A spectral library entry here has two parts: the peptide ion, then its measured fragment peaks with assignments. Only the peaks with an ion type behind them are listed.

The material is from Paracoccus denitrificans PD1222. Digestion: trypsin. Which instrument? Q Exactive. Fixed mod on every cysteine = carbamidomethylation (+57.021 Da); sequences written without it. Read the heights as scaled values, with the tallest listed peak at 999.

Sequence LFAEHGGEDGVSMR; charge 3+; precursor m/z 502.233
110.072 638 immonium H
120.081 999 immonium F
158.093 57 y1-NH3
159.077 49 internal GE-CO
169.061 52 internal GE-H2O
173.092 68 internal AE-CO
175.119 347 y1
187.072 120 internal GE
187.108 160 internal VS
191.118 57 internal FA-CO
195.088 121 internal HG
201.087 60 internal AE
219.113 98 internal FA
233.165 596 a2
249.099 88 internal EH-H2O
261.160 126 b2
267.110 107 internal EH
306.160 48 y2
320.136 77 internal AEH-H2O
338.145 186 internal AEH
376.165 46 y3-NH3
393.192 359 y3
485.218 64 internal FAEH
492.263 68 y4
513.725 74 y10-H2O(2+)
522.731 713 y10(2+)
549.282 319 y5
578.248 92 y11-H2O(2+)
587.248 77 y11(2+)
613.767 52 y12-H2O(2+)
622.770 326 y12(2+)
664.308 118 y6
687.299 70 y13-H2O(2+)
696.307 284 y13(2+)
850.373 195 y8
889.381 49 y9-H2O
907.394 700 y9
1013.429 61 b10
1044.459 98 y10
Probability: 99%